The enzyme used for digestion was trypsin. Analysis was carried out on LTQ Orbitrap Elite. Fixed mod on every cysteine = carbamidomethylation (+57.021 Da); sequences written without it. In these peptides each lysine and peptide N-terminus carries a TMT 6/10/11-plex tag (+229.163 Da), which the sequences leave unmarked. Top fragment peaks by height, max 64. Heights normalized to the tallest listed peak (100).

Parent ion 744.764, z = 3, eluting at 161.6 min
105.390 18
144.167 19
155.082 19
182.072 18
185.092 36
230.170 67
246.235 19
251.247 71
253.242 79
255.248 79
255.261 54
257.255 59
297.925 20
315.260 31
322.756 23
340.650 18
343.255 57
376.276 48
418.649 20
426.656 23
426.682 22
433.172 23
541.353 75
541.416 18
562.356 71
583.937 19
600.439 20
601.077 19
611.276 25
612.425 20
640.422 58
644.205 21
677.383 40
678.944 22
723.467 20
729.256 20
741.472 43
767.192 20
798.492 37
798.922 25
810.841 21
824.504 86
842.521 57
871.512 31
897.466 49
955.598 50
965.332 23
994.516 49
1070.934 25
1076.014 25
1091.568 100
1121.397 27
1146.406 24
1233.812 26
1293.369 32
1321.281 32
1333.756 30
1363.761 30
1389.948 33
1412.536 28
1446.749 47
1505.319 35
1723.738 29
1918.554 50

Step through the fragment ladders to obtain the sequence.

Precursor at m/z 744.764 and 3+, hence neutral mass 2231.270 Da.

y series | from C-terminus | start H2O + H+ (19.018):
y1 376.276: +357.258 = K(+229.16)
y2 562.356: +186.080 = W
y3 677.383: +115.027 = D
y5 897.466: +220.083 = maybe G + Y; order not shown
y6 994.516: +97.050 = P
y7 1091.568: +97.052 = P
Between the last y ion and the whole peptide (MH+): 1140.71 = an unread stretch

The b-ion series, read from the N-terminus, with a start of 1.007 (one proton):
b1 343.255: +342.248 = L/I with the terminal +229.16
b3 541.353: +198.098 = maybe P + T; order not shown
b4 640.422: +99.069 = V
b5 741.472: +101.050 = T
b6 842.521: +101.049 = T
b7 955.598: +113.077 = L/I

Given the precursor mass, the b ion at 955.598 and the y ion at 1091.568 break bonds that are 186.12 apart: maybe S + V; order not shown

These steps get as far as L{198.098}VTTL{186.12}PP{220.083}DWK, leaving the gaps open. L stands for leucine or isoleucine, which have the same mass.

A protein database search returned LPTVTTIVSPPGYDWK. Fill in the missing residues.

The gap of 198.098 is PT, calculated 198.100.
The gap of 186.12 is VS, calculated 186.100.
The gap of 220.083 is GY, calculated 220.085.
Its calculated mass is 2231.261 Da, and the precursor gives 2231.270.

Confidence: 99%
Ion assignments:
y7 1091.568
b6-H2O 824.504
b3 541.353
y2 562.356
cleaved tag 230.170
b4 640.422
b1 343.255
b6 842.521
b7 955.598
y5 897.466
y6 994.516
y1 376.276
b5 741.472
y3 677.383
a1 315.260
int(PGYD) 433.172
b5-H2O 723.467
a4 612.425